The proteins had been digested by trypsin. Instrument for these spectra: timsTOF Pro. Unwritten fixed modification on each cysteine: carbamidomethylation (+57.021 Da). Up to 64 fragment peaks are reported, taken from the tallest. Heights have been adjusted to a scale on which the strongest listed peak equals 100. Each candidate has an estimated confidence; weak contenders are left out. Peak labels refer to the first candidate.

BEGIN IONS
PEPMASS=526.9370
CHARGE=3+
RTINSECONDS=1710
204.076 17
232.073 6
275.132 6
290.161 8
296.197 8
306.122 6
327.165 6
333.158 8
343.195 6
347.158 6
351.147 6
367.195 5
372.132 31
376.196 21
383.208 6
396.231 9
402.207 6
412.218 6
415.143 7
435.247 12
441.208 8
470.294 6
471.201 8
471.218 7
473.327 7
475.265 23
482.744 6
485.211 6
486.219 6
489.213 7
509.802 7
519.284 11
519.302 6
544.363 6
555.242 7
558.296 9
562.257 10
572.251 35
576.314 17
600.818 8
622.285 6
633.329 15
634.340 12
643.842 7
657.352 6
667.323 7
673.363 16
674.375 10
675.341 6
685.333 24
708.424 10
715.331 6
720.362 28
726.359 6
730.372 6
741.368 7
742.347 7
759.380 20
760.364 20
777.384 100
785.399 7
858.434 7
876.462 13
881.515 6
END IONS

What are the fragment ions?
y3 (376.196), y4 (475.265), y5 (576.314), y6 (633.329), y7 (720.362), y8 (777.384), y9 (876.462), b5 (489.213), y5-H2O (558.296), y8-H2O (759.380), y8-NH3 (760.364), y9-H2O (858.434), y13-H2O++ (600.818), b5-H2O (471.201), b6-H2O (572.251), b7-H2O (685.333), a3 (333.158)

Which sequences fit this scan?
SLCAGTIVGSGTVSNR (firm)

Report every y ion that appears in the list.
y3, y4, y5, y6, y7, y8 and y9.

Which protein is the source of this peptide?
Fumarylacetoacetase superfamily protein (CCNA_02614, A0A0H3CB03), residues 252 to 267.